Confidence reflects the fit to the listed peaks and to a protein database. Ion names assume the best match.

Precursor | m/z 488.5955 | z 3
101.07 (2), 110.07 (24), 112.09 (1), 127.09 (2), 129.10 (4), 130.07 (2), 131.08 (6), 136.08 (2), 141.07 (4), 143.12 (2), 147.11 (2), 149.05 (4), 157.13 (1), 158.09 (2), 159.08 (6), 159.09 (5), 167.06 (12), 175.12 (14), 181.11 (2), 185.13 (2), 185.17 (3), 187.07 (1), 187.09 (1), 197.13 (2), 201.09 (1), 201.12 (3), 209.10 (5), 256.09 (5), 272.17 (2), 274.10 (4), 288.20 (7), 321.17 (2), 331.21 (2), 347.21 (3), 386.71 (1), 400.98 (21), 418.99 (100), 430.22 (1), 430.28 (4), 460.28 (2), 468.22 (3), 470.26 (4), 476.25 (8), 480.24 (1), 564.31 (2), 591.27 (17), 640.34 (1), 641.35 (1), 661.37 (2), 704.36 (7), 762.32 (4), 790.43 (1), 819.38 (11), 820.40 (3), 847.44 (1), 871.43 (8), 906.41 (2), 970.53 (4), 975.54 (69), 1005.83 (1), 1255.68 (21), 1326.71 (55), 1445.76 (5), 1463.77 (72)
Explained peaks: y1 = 175.12, y3 = 331.21, y4 = 430.28, y9 = 970.53, y11 = 1255.68, y12 = 1326.71, b2 = 209.10, b8^2+ = 468.22, y1-NH3 = 158.09, a2 = 181.11, precursor = 1463.77, H immonium = 110.07, R-NH3 immonium = 112.09
Leading candidate: HAERPENTVVGVR
Estimated probability: 99%
PTMs: none
Elemental formula: C61H102N22O20
Share of listed intensity explained: 36%
Bonds covered: 7 of 12
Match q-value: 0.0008
Protein: AMB antimetabolite synthetase AmbE (ambE, Q9I1H3)
Observed mass: 1462.765 Da
Order not shown by the fragments: E3-R4, P5-T8, G11-V12

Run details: organism=Pseudomonas aeruginosa BWHPSA046. Proteins were proteolysed with trypsin. Spectra from Q Exactive Plus. The software merged each recognised isotope cluster into one peak at charge 1.